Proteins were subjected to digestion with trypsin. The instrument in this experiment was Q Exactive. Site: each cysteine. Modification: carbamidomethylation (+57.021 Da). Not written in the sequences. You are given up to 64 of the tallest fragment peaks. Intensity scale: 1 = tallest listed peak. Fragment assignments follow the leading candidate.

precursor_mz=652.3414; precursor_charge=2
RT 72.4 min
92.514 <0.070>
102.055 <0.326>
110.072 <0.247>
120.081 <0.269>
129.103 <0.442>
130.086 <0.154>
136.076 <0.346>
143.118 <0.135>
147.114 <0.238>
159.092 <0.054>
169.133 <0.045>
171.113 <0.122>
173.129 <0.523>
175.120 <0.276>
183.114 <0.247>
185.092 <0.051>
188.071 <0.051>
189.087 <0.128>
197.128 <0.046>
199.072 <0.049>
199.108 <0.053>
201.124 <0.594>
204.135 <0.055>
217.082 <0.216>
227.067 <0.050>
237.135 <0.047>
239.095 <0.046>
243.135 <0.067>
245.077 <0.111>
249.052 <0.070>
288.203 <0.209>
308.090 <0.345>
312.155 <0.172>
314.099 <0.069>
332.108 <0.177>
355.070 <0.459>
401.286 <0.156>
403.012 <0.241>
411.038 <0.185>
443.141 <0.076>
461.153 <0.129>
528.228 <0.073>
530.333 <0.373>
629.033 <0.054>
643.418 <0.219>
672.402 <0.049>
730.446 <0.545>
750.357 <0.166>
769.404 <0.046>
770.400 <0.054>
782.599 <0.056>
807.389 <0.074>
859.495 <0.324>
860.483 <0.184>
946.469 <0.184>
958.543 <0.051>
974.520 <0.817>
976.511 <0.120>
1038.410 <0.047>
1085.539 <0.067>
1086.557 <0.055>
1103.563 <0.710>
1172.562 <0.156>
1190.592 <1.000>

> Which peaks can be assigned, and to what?
102.055 -> imm. E; 173.129 -> a2; 175.120 -> y1; 183.114 -> b2-H2O; 189.087 -> internal SE-CO; 199.072 -> internal SE-H2O; 201.124 -> b2; 217.082 -> internal SE; 227.067 -> internal ED-H2O; 243.135 -> internal IE; 245.077 -> internal ED; 288.203 -> y2; 312.155 -> b3-H2O; 314.099 -> internal SED-H2O; 332.108 -> internal SED; 401.286 -> y3; 461.153 -> internal SEDE; 530.333 -> y4; 643.418 -> y5; 730.446 -> y6; 859.495 -> y7; 974.520 -> y8; 1085.539 -> y9-H2O; 1103.563 -> y9; 1172.562 -> y10-H2O; 1190.592 -> y10

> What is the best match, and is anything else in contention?
ISEDESIEILR - very high

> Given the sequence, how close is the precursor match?
From the calculated m/z, 652.3406, an error of +1.2 ppm follows.

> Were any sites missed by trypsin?
No.

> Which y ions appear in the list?
y1, y2, y3, y4, y5, y6, y7, y8, y9 and y10.